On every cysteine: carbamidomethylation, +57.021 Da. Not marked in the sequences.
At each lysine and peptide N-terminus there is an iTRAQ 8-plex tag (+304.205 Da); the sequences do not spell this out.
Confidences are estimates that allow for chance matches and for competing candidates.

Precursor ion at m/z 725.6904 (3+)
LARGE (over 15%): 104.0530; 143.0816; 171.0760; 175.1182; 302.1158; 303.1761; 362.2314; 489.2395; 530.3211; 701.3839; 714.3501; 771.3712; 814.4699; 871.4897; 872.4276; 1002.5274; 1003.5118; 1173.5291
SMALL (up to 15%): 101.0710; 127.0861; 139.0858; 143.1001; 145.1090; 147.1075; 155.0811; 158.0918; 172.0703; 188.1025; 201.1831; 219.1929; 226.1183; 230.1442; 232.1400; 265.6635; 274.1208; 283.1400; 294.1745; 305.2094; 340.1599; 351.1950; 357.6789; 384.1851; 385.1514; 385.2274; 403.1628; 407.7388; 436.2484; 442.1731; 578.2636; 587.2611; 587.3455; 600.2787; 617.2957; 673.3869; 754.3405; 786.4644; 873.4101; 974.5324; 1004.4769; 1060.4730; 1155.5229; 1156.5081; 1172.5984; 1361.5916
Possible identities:
1. GPAGNIGMP[Oxidation]GMTGPQGEAGR (80%)
2. GPAGNIGMPGM[Oxidation]TGPQGEAGR (20%)
The site of the modification is ambiguous.
Source protein: Collagen type I alpha 2 (COLlA2, E2IPR2); Protein positions: 897-916; Protein's organism: Ctenopharyngodon idella
Assignments (top candidate): y1 = 175.1182, y2 = 232.1400, y3 = 303.1761, y5 = 489.2395, y6 = 617.2957, y7 = 714.3501, y7++ = 357.6789, y8 = 771.3712, y9 = 872.4276, y11 = 1060.4730, y12 = 1173.5291, y12++ = 587.2611, y14 = 1361.5916, b1 = 362.2314, b3 = 530.3211, b4 = 587.3455, b5 = 701.3839, b6 = 814.4699, b7 = 871.4897, b8 = 1002.5274, b10 = 1172.5984, y1-NH3 = 158.0918, y6-NH3 = 600.2787, y8-NH3 = 754.3405, y12-H2O = 1155.5229, y12-NH3 = 1156.5081, y12-H2O++ = 578.2636, a5 = 673.3869, a8 = 974.5324, GP-CO internal = 127.0861, P[Oxidation]G-CO internal = 143.0816, GP internal = 155.0811, P[Oxidation]G internal = 171.0760, GN internal = 172.0703, PQ internal = 226.1183, GPQ internal = 283.1400, GMP[Oxidation] internal = 302.1158, PAGN internal = 340.1599, TGPQ internal = 384.1851, P[Oxidation]GMT internal = 403.1628, imm(Q) = 101.0710, imm(M) = 104.0530, intact tag = 305.2094

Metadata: Protease for the digest: trypsin. Instrument: Q Exactive.